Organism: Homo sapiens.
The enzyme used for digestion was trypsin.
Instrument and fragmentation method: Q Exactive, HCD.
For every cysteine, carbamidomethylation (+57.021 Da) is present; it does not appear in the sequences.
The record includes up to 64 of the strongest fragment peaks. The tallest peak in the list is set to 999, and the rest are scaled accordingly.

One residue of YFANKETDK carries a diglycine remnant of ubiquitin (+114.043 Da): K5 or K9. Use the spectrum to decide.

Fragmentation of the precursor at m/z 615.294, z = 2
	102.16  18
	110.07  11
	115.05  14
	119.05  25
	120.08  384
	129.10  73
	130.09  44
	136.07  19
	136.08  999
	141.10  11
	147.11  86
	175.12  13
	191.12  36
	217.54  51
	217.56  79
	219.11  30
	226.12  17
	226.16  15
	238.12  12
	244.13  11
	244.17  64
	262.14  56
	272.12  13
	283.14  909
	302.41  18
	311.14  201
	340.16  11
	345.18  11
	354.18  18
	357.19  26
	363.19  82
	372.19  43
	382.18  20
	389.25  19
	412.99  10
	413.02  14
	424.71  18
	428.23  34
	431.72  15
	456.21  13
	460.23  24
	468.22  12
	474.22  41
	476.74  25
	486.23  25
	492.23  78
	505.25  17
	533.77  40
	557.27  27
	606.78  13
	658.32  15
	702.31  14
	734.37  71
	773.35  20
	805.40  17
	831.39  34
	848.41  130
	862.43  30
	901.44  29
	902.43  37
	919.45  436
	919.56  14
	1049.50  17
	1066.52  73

Modified at K5: YFANK[+114.0429]ETDK. Localization to K5 is in line with y1 at 147.11, y3 at 363.19 and y4 at 492.23; localization to K9 is not.

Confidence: very strong
Marked peaks:
120.08  immonium F
129.10  y1-H2O
130.09  y1-NH3
136.08  immonium Y
147.11  y1
191.12  internal FA-CO
219.11  internal FA
244.13  y2-H2O
262.14  y2
283.14  a2
311.14  b2
345.18  y3-H2O
354.18  a3
357.19  internal NK[+114.0429]
363.19  y3
372.19  internal K[+114.0429]E
382.18  b3
424.71  y6^2
428.23  internal ANK[+114.0429]
460.23  y7^2
468.22  internal NK[+114.0429]E-H2O
474.22  y4-H2O
486.23  internal NK[+114.0429]E
492.23  y4
533.77  y8^2
557.27  internal ANK[+114.0429]E
606.78  p-NH3^2
734.37  y5
831.39  y6-NH3
848.41  y6
901.44  y7-H2O
902.43  y7-NH3
919.45  y7
1066.52  y8